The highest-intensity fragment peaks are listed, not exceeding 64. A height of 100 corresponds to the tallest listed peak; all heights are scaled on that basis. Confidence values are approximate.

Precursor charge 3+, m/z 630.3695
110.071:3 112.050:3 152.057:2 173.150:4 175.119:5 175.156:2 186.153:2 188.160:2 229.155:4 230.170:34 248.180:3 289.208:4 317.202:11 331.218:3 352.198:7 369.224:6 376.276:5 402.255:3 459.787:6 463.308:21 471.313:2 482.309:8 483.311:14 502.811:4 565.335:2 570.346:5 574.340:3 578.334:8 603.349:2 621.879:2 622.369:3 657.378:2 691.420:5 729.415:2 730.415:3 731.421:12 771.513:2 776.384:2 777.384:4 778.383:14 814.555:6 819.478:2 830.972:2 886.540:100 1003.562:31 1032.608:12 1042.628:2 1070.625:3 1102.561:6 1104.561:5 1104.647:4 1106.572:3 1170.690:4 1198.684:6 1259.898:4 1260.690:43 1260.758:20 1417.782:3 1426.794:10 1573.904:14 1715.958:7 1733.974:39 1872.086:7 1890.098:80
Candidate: (tmt)-SPK(tmt)DPSQLN(deam)SK(tmt)
Probability: 99%
Molecular formula: C74[13C]12H144N17[15N]3O26
Calculated mass: 1888.0874 Da
Precursor error: -0.4 ppm
Backbone bonds with an ion: 8 of 10
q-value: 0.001
Protein's organism: Homo sapiens
Residues whose order the peaks leave open: P2-K3, P5-S6
Fragment matches:
230.170 → whole tag
289.208 → a1
317.202 → b1
376.276 → y1
463.308 → y2
570.346 → int PK(tmt)D
578.334 → y3
657.378 → int K(tmt)DPS
691.420 → y4
729.415 → y9-H2O++
771.513 → b3
819.478 → y5
886.540 → b4
1003.562 → y7
1042.628 → a6
1070.625 → b6
1170.690 → a7
1198.684 → b7
1426.794 → b9

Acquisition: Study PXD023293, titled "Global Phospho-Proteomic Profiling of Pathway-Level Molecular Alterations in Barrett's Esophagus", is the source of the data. In terms of species, the sample is from Homo sapiens. Conditions of this sample: material: esophageal biopsy; multiplexed: Barrett's esophagus, paired adjacent normal and non-Barrett's control biopsies. Digest: trypsin. Instrument for these spectra: Q Exactive HF-X. Fragments with a clear isotope pattern were recalculated as singly charged ions.